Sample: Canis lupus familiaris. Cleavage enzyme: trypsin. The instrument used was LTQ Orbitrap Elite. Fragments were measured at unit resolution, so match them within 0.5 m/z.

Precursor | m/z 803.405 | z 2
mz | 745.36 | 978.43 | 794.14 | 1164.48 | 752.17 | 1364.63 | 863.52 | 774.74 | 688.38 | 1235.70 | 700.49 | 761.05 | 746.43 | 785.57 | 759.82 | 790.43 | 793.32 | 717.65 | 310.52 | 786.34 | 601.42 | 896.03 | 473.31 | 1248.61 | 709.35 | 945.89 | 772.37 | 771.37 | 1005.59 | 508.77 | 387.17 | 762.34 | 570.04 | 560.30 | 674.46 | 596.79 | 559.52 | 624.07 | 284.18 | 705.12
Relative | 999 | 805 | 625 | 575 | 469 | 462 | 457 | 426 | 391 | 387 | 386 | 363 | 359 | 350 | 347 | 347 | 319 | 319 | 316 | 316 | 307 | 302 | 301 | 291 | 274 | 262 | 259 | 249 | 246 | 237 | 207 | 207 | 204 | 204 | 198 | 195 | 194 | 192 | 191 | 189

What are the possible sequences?
#1 LQEAWDYVQAQVR, 0.99

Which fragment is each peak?
978.43 [y(8)], 794.14 [prec-H2O²⁺], 1164.48 [y(9)], 1364.63 [y(11)], 863.52 [y(7)], 1235.70 [y(10)], 700.49 [y(6)], 601.42 [y(5)], 473.31 [y(4)], 1005.59 [b(8)]

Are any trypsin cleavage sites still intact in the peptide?
None were missed.